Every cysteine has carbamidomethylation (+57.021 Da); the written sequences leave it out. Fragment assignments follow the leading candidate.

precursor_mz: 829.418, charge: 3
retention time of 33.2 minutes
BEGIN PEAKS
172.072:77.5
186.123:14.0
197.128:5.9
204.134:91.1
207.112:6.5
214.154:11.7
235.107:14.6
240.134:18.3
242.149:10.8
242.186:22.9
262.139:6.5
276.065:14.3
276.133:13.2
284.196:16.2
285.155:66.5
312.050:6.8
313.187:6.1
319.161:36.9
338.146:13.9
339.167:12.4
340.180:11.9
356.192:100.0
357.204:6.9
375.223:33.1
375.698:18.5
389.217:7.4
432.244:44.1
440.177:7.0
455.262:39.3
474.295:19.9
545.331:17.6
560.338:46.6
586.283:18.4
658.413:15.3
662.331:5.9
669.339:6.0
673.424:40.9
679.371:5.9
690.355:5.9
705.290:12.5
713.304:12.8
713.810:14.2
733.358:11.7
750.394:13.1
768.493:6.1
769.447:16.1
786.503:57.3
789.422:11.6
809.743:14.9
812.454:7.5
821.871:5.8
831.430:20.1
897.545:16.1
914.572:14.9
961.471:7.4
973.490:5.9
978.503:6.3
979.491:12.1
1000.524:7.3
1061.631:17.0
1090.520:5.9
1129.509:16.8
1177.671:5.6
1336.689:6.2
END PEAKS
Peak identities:
mz,ion
204.134,y2 +GK
319.161,y3 +D
432.244,y4 +L
560.338,y5 +K
673.424,y6 +L
786.503,y7 +L
914.572,y8 +Q
1061.631,y9 +F
1336.689,y11 +CD
172.072,b1 +(+43.01)-Q
285.155,b2 +L
340.180,b5++ +KEH
750.394,b6 +A
375.698,b6++
978.503,b8 +VE
713.304,b12++
186.123,y2-H2O
768.493,y7-H2O
897.545,y8-NH3
662.331,b5-NH3
733.358,b6-NH3
961.471,b8-NH3
214.154,int QL-CO
242.149,int QL
242.186,int LK
276.065,int DC
276.133,int FQ
338.146,int EHA
389.217,int FQL
713.810,b12++ iso1
Ranking: {"(+43.01)-QLKEHAVEGDCDFQLLKLDGK": "high"}
PTMs: carbamylation on the N-terminus
Elemental formula: C107H172N30O36S
Protein match: Alpha-2-HS-glycoprotein (AHSG, P02765)
Location: 104-124
Organism: Homo sapiens

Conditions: The sample was obtained from Homo sapiens. Protein digestion was performed with trypsin. MS2 fragmentation method: HCD.